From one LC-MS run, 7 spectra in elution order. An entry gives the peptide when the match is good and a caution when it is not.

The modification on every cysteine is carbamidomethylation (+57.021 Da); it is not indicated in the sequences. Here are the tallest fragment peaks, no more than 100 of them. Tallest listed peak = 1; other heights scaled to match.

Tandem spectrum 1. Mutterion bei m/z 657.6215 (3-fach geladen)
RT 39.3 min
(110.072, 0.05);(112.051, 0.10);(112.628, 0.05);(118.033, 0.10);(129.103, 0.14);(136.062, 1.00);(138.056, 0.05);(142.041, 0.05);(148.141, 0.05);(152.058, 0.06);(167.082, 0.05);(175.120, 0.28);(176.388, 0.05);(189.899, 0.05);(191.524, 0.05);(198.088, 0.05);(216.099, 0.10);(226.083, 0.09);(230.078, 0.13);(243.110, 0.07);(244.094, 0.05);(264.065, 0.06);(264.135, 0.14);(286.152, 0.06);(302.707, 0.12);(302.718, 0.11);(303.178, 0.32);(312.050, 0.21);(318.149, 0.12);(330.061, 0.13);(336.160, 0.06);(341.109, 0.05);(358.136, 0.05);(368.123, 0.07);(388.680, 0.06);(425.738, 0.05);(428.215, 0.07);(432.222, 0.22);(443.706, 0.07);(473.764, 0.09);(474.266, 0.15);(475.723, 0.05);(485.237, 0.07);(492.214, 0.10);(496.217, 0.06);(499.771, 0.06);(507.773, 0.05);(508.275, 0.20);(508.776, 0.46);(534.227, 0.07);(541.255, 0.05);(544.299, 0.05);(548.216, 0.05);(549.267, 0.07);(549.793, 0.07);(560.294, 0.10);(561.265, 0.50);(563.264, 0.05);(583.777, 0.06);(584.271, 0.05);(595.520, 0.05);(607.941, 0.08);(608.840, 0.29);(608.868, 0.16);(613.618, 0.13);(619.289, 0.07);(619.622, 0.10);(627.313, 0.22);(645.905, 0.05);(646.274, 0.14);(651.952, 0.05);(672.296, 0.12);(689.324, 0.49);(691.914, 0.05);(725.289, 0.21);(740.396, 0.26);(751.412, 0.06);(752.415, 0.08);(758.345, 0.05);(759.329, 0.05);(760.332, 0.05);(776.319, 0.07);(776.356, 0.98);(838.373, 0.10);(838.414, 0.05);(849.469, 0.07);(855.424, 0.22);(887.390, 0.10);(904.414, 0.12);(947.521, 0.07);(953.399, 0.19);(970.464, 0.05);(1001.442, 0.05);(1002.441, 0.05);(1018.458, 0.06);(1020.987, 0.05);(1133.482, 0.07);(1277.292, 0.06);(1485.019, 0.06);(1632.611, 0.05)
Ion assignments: 175.120 -> y(1) +R, 303.178 -> y(2) +Q, 432.222 -> y(3) +E, 561.265 -> y(4) +E, 689.324 -> y(5) +Q, 776.356 -> y(6) +S, 388.680 -> y(6)++, 904.414 -> y(7) +Q, 1018.458 -> y(8) +N, 1133.482 -> y(9) +D, 725.289 -> b(7), 838.373 -> b(8) +L, 953.399 -> b(9) +D, 534.227 -> b(10)++ +N, 286.152 -> y(2)-NH3, 672.296 -> y(5)-NH3, 336.160 -> y(5)-H2O++, 758.345 -> y(6)-H2O, 759.329 -> y(6)-NH3, 887.390 -> y(7)-NH3, 443.706 -> y(7)-H2O++, 627.313 -> b(7)-H3PO4, 740.396 -> b(8)-H3PO4, 855.424 -> b(9)-H3PO4, 428.215 -> b(9)-H3PO4++, 485.237 -> b(10)-H3PO4++, 549.267 -> b(11)-H3PO4++, 651.952 -> prec-NH3+++, 198.088 -> internal-QS-H2O, 216.099 -> internal-QS, 230.078 -> internal-DN, 243.110 -> internal-NQ, 358.136 -> internal-DNQ
Candidate sequences:
1. GGSS(+79.97)KDLLDNQSQEEQR, toss-up
2. GGS(+79.97)SKDLLDNQSQEEQR, toss-up

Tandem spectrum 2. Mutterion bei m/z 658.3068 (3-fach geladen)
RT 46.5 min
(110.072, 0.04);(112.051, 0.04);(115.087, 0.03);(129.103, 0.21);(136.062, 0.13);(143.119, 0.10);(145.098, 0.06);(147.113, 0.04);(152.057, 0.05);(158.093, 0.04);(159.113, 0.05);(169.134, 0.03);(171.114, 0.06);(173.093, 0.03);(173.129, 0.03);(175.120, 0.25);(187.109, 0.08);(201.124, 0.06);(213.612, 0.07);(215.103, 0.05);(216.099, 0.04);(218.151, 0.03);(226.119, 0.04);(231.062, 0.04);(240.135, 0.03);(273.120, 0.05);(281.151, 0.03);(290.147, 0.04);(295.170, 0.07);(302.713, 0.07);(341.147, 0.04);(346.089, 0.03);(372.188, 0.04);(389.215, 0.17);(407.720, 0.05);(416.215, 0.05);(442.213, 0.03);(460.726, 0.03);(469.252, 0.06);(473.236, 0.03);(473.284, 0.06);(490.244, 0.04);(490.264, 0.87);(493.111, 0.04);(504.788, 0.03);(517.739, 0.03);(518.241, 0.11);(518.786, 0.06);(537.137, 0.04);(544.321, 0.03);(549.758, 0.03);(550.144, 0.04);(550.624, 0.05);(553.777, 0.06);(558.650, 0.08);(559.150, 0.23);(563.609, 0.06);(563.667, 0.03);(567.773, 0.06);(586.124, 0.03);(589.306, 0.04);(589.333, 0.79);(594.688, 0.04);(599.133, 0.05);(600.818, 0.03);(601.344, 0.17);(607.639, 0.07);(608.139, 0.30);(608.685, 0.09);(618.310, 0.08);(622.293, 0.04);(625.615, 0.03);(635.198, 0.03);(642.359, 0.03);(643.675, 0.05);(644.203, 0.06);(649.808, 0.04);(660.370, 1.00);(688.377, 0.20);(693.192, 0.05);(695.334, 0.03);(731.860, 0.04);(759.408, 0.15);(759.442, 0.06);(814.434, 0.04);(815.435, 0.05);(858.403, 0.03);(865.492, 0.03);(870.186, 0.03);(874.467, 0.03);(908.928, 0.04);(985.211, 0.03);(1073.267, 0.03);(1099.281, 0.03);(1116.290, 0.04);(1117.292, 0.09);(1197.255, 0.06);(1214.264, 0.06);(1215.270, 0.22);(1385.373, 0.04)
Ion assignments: 175.120 -> y(1) +R, 473.284 -> y(4) +GLQ, 544.321 -> y(5) +A, 601.344 -> y(6) +G, 688.377 -> y(7) +S, 759.408 -> y(8) +A, 158.093 -> y(1)-NH3
Candidate sequences:
1. SAKSEES(+79.97)LSSQASGAGLQR, long shot
2. SAKSEESLS(+79.97)SQASGAGLQR, long shot
3. S(+79.97)AKSEESLSSQASGAGLQR, long shot
4. SAKSEESLSS(+79.97)QASGAGLQR, long shot

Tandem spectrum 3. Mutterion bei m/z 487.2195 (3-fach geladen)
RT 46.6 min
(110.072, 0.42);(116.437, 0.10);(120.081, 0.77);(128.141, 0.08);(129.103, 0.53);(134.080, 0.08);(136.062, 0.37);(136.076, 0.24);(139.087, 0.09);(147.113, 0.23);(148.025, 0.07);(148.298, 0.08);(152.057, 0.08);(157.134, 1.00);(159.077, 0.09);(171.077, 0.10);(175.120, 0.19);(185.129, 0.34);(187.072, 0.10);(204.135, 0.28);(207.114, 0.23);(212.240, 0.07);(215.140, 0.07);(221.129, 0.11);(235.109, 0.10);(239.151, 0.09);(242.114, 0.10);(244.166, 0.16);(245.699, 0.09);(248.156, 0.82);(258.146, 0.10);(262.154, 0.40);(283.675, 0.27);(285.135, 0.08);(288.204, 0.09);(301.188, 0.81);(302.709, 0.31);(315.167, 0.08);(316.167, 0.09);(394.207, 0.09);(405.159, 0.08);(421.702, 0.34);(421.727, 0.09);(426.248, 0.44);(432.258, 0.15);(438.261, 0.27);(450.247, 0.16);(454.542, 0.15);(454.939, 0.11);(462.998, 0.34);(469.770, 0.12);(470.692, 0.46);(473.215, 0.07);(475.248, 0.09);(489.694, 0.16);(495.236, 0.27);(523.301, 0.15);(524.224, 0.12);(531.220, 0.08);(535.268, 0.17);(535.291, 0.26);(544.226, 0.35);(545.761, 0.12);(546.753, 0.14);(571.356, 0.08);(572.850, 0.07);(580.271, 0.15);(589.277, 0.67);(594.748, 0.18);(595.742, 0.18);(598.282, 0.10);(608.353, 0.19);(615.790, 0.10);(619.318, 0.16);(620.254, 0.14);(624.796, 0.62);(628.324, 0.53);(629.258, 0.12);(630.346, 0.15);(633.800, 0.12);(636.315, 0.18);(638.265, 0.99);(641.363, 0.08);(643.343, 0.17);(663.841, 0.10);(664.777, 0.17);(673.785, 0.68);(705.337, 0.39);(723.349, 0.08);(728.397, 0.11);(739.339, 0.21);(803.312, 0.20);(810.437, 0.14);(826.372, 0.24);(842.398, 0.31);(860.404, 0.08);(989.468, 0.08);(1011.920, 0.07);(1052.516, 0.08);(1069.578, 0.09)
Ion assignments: 175.120 -> y(1) +R, 288.204 -> y(2) +L, 535.268 -> y(4) +SC, 636.315 -> y(5) +T, 803.312 -> y(6) +S(+79.97), 470.692 -> y(7)++ +H, 544.226 -> y(8)++ +F, 594.748 -> y(9)++ +T, 638.265 -> y(10)++ +S, 673.785 -> y(11)++ +A, 185.129 -> b(2) +LA, 705.337 -> y(6)-H3PO4, 842.398 -> y(7)-H3PO4, 421.702 -> y(7)-H3PO4++, 989.468 -> y(8)-H3PO4, 495.236 -> y(8)-H3PO4++, 545.761 -> y(9)-H3PO4++, 589.277 -> y(10)-H3PO4++, 629.258 -> y(10)-H2O++, 624.796 -> y(11)-H3PO4++, 664.777 -> y(11)-H2O++, 157.134 -> a(2), 244.166 -> a(3), 159.077 -> internal-AS, 285.135 -> internal-FH, 473.215 -> internal-STFH, 110.072 -> Imm-H, 120.081 -> Imm-F
Candidate sequences:
1. LASTFHS(+79.97)TSCLR, very likely

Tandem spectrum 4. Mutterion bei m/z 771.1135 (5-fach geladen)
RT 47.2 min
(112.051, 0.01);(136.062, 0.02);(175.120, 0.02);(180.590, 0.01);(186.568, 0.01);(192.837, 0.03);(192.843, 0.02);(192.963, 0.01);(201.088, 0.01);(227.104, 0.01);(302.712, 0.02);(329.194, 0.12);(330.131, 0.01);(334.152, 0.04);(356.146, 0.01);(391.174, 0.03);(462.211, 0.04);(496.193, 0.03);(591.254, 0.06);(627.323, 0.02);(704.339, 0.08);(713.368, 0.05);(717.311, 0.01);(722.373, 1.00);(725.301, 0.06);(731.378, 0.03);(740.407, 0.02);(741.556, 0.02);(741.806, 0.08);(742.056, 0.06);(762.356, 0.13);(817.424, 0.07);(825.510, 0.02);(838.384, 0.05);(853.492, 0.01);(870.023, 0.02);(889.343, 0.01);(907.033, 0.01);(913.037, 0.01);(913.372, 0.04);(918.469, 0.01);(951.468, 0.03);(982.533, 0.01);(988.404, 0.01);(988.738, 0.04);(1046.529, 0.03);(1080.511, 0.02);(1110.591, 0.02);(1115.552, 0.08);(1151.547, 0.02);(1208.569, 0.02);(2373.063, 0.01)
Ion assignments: 870.023 -> y(23)+++, 913.037 -> y(24)+++ +E, 988.404 -> y(26)+++ +PE, 201.088 -> b(2) +AE, 889.343 -> b(8), 913.372 -> y(24)+++ isotope, 988.738 -> y(26)+++ isotope
Candidate sequences:
1. AETEEAEEPEEDGEEHVCVSASKHS(+79.97)PTEDEESAK, long shot
2. AETEEAEEPEEDGEEHVCVSASKHSPTEDEES(+79.97)AK, long shot
3. AETEEAEEPEEDGEEHVCVSAS(+79.97)KHSPTEDEESAK, long shot
4. AETEEAEEPEEDGEEHVCVS(+79.97)ASKHSPTEDEESAK, long shot

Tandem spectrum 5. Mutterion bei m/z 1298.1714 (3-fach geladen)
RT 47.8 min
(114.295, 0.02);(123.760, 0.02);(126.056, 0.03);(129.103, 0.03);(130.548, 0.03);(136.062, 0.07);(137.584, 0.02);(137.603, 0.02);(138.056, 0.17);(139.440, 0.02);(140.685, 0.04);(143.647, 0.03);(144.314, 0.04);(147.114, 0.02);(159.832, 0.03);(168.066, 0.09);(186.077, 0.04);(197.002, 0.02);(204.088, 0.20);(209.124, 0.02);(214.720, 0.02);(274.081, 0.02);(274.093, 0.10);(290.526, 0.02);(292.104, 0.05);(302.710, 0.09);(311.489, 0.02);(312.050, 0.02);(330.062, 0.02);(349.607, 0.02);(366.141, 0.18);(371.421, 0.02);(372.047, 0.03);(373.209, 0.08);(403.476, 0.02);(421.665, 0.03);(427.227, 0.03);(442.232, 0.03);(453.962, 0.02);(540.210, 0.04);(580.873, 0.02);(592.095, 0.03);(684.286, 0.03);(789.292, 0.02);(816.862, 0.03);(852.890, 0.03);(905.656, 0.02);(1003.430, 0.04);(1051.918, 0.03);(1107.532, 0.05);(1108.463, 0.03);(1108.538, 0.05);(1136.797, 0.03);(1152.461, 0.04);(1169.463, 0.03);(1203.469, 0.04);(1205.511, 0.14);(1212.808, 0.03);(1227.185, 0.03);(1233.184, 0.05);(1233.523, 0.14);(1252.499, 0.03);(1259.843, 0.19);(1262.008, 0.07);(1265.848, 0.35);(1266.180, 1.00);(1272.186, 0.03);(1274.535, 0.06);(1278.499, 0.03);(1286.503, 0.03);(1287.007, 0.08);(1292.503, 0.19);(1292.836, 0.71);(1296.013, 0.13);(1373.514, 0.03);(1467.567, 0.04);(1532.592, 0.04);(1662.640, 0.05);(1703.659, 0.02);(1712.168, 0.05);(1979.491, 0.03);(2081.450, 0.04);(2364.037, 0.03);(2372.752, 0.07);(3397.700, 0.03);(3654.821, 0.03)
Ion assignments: 147.114 -> y(1) +K, 373.209 -> y(3) +PE, 540.210 -> y(4) +S(+79.97), 1108.463 -> y(10), 1205.511 -> y(11) +P, 1051.918 -> y(19)++, 1203.469 -> b(11), 129.103 -> y(1)-H2O, 442.232 -> y(4)-H3PO4, 1107.532 -> y(11)-H3PO4, 1274.535 -> y(12)-H3PO4, 816.862 -> y(15)-H3PO4++, 684.286 -> b(6)-H2O, 1252.499 -> b(23)-NH3++, 1532.592 -> b(28)-H2O++, 1292.503 -> prec-NH3+++, 1108.538 -> y(11)-H3PO4 isotope, 1292.836 -> prec-NH3+++ isotope
Candidate sequences:
1. EEEGKEEEGGEEEEAEGGEEETKS(+79.97)PPAEEAAS(+79.97)PEK, very likely

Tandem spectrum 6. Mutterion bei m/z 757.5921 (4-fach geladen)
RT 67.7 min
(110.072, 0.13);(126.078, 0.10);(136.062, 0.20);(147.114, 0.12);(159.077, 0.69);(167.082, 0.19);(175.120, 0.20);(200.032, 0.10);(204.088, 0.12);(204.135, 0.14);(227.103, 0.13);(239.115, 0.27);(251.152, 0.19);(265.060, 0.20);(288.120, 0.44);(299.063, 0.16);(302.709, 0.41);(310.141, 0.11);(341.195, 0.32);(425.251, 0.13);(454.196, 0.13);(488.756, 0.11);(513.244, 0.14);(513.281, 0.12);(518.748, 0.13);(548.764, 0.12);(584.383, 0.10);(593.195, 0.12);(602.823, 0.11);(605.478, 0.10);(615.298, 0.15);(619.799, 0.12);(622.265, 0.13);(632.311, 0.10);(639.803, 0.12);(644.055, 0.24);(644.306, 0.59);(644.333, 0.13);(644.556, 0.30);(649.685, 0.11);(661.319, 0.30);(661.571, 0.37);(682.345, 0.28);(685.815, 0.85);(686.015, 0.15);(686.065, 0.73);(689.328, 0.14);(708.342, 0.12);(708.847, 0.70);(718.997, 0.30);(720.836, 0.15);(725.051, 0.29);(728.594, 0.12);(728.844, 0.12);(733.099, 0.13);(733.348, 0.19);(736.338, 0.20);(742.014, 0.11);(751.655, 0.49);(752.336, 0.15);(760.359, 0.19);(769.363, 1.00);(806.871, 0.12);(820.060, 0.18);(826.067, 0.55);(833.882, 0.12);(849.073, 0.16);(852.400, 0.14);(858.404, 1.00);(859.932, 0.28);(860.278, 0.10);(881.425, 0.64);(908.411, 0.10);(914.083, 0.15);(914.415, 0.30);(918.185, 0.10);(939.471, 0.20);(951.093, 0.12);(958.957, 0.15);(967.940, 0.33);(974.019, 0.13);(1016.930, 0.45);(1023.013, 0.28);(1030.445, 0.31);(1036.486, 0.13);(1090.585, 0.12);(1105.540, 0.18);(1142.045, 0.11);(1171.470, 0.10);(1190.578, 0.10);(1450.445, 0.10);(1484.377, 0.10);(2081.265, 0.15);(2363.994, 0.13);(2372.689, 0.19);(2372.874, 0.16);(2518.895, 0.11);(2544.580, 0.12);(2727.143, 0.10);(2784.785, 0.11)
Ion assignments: 147.114 -> y(1) +K, 204.135 -> y(2) +G, 341.195 -> y(3) +H, 1030.445 -> y(9), 720.836 -> y(13)++, 769.363 -> y(14)++ +P, 513.244 -> y(14)+++, 833.882 -> y(15)++ +E, 958.957 -> y(17)++ +LH, 826.067 -> y(22)+++, 914.083 -> y(24)+++ +PS(+79.97), 685.815 -> y(24)++++, 159.077 -> b(2) +TG, 288.120 -> b(3) +E, 760.359 -> y(14)-H2O++, 454.196 -> b(5)-H3PO4, 632.311 -> b(12)-H3PO4++, 733.099 -> prec-H3PO4++++, 310.141 -> internal-PPD, 110.072 -> Imm-H, 686.065 -> y(24)++++ isotope, 733.348 -> prec-H3PO4++++ isotope, 914.415 -> y(24)+++ isotope
Candidate sequences:
1. TGEPS(+79.97)PPHDILHEPPDVVSDDEKDHGK, very likely

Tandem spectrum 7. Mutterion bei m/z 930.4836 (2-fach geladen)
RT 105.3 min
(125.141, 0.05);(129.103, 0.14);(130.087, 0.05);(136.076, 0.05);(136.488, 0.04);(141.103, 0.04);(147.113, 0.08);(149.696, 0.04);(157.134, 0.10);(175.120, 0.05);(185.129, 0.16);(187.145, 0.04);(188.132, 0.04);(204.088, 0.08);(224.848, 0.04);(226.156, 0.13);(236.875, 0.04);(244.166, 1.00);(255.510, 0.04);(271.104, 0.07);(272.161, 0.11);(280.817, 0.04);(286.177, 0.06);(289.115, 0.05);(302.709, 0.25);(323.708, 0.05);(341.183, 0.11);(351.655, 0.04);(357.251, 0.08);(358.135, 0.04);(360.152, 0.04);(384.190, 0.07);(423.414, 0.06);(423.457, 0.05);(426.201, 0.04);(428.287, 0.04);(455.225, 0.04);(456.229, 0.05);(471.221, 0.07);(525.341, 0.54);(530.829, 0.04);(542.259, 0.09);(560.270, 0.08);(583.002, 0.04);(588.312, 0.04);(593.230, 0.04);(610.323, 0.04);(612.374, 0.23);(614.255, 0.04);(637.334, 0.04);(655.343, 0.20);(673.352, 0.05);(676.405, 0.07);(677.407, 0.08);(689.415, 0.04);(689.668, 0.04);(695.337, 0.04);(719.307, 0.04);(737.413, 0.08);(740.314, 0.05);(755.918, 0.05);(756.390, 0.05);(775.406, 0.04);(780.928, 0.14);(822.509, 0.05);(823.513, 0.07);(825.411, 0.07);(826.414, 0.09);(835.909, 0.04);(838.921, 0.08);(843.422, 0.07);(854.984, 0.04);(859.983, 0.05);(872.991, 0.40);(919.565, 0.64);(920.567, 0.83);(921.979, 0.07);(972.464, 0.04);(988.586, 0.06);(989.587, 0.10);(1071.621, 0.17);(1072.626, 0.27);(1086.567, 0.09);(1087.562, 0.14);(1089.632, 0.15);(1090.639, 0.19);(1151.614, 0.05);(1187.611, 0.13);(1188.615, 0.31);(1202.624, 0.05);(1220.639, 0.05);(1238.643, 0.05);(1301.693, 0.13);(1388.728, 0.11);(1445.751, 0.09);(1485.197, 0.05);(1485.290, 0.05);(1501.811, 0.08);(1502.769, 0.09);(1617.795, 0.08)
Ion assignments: 147.113 -> y(1) +K, 244.166 -> y(2) +P, 357.251 -> y(3) +L, 428.287 -> y(4) +A, 525.341 -> y(5) +P, 612.374 -> y(6) +S, 822.509 -> y(8) +PL, 919.565 -> y(9) +P, 1086.567 -> y(10) +S(+79.97), 1187.611 -> y(11) +T, 185.129 -> b(2) +AL, 272.161 -> b(3) +S, 560.270 -> b(7), 673.352 -> b(8) +I, 129.103 -> y(1)-H2O, 130.087 -> y(1)-NH3, 226.156 -> y(2)-H2O, 988.586 -> y(10)-H3PO4, 1089.632 -> y(11)-H3PO4, 341.183 -> b(4)-H2O, 455.225 -> b(6)-H2O, 542.259 -> b(7)-H2O, 655.343 -> b(8)-H2O, 756.390 -> b(9)-H2O, 843.422 -> b(10)-H3PO4, 157.134 -> a(2), 289.115 -> internal-SSGG, 1090.639 -> y(11)-H3PO4 isotope
Candidate sequences:
1. ALSSGGSITS(+79.97)PPLSPALPK, near certain

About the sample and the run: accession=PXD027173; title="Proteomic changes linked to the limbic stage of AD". Sampled organism(s): Homo sapiens. Experimental condition: material: brain tissue, perirhinal cortex; clinical group: Alzheimer's disease (Braak stage III-IV); extract: Fe(III)-IMAC phosphopeptide enrichment. Proteolysis: trypsin. Data were collected with HCD fragmentation on Q Exactive HF.